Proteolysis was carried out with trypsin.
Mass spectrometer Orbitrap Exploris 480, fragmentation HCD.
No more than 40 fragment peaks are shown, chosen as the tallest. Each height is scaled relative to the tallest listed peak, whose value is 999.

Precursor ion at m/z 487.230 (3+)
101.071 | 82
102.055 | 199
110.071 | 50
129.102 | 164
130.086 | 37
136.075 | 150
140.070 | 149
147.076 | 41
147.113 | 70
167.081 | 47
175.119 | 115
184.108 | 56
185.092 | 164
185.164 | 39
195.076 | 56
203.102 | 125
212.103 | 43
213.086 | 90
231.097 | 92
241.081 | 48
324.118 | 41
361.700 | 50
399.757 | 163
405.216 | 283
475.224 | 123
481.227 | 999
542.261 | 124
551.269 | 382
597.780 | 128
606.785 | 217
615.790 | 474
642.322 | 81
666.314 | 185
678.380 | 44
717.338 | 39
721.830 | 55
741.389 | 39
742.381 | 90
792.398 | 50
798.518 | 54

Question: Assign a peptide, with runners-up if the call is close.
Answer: QTEEYSYRVER (secure, 99%)

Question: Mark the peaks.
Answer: a_1 (101.071); Imm-E (102.055); Imm-Y (136.075); y_1 (175.119); int TE-CO (203.102); b_2-H2O (212.103); b_2-NH3 (213.086); int TE (231.097); y_5²⁺ (361.700); y_6²⁺ (405.216); precursor-H2O³⁺ (481.227); y_8-H2O²⁺ (542.261); y_8²⁺ (551.269); y_9-H2O²⁺ (606.785); y_9²⁺ (615.790); y_10²⁺ (666.314); y_6-NH3 (792.398)